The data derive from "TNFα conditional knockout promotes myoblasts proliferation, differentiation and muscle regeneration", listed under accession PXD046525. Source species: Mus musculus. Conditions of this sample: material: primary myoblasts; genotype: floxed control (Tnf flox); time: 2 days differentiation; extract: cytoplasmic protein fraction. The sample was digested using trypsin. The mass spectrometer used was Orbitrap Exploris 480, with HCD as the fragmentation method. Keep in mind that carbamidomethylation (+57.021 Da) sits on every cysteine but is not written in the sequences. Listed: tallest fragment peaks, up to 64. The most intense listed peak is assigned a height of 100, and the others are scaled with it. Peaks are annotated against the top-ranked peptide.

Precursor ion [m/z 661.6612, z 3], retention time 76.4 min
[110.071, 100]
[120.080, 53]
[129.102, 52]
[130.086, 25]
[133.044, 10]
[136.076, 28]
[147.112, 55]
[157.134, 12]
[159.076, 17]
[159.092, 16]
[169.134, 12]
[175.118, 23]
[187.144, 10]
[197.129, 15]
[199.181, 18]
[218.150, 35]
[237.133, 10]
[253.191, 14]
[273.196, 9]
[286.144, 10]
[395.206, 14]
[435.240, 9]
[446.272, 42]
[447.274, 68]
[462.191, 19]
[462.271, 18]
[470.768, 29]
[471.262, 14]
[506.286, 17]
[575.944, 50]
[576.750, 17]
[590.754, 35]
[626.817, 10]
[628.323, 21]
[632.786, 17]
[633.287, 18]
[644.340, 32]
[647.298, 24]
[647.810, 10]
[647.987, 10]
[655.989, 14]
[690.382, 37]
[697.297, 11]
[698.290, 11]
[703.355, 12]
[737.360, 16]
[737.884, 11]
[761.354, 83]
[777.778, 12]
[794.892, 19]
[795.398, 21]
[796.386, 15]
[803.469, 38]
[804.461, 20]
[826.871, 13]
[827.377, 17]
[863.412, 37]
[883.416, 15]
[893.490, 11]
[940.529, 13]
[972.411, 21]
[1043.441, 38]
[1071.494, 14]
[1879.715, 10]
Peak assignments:
immonium H 110.07
b14^2+ 761.35
y1 147.11
immonium F 120.08
y1-H2O 129.10
y15^3+ 575.94
y7 803.47
b10 1043.44
y6 690.38
y15^2+ 863.41
b11^2+ 590.75
y2 218.15
y11^2+ 644.34
y8^2+ 470.77
y1-NH3 130.09
b12^2+ 647.30
b9 972.41
y14^2+ 13C 795.40
y14^2+ 794.89
y4 462.27
y9^2+ 506.29
b15^2+ 13C 827.38
b2 159.08
b16^2+ 883.42
b4 395.21
precursor-NH3^3+ 655.99
b15^2+ 826.87
y8 940.53
VH internal 237.13
Ranked matches:
1. TGVHDADFEAHIIDMLAK	0.99
Mods: none | Monoisotopic mass: 1981.9568 Da | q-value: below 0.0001 | Taxon: Mus musculus | Measured neutral mass: 1981.962 Da | Order not fixed by the main ion series: T1-G2, D5-D7, F8-E9, I13-D14